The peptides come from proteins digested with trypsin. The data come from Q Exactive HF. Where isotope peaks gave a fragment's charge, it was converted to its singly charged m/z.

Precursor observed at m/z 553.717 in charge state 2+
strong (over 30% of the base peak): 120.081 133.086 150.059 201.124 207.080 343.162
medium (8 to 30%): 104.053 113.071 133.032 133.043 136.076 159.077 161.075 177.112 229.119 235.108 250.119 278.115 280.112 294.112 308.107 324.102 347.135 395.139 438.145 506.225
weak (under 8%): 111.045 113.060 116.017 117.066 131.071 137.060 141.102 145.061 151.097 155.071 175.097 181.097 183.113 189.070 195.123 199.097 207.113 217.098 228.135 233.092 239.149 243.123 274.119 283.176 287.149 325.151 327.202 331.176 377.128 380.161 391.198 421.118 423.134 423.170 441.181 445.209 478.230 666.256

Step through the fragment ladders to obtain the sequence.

Precursor m/z 553.717 at 2+ works out to 1105.419 Da neutral mass.

y series from the C-terminal end, starting value H2O + H+ (19.018):
y1 150.059: +131.041 = M
y2 207.080: +57.021 = G
y3 294.112: +87.032 = S
y4 441.181: +147.069 = F
Whole peptide (MH+) minus the last y ion: 665.25 = a gap that this step does not resolve

The b-ion series, read from the N-terminus, with a start of 1.007 (one proton):
b2 229.119: +228.112 = possibly D + L/I, or E + V, or M + P
b3 343.162: +114.043 = N
b4 506.225: +163.063 = Y
b5 666.256: +160.031 = C(+57.02)

From these steps alone: [228.112]NYC(+57.02)FSGM.

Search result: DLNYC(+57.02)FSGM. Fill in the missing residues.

228.112 Da is DL, whose residues add up to 228.111.
The whole peptide comes to 1105.421 Da, against 1105.419 measured.

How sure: confident, 99%
Peak assignments: 104.053 imm(M), 117.066 internal SG-CO, 120.081 imm(F), 133.043 imm(C(cam)), 136.076 imm(Y), 145.061 internal SG, 150.059 y1, 189.070 y2-H2O, 201.124 a2, 207.080 y2, 207.113 internal FS-CO, 217.098 internal FS-H2O, 228.135 internal LN, 229.119 b2, 235.108 internal FS, 250.119 internal NY-CO, 278.115 internal NY, 280.112 internal C(+57.02)F-CO, 294.112 y3, 308.107 internal C(+57.02)F, 324.102 internal YC(+57.02), 325.151 b3-H2O, 343.162 b3, 377.128 internal C(+57.02)FS-H2O, 391.198 internal LNY, 395.139 internal C(+57.02)FS, 423.170 y4-H2O, 438.145 internal NYC(+57.02), 441.181 y4, 478.230 a4, 506.225 b4, 666.256 b5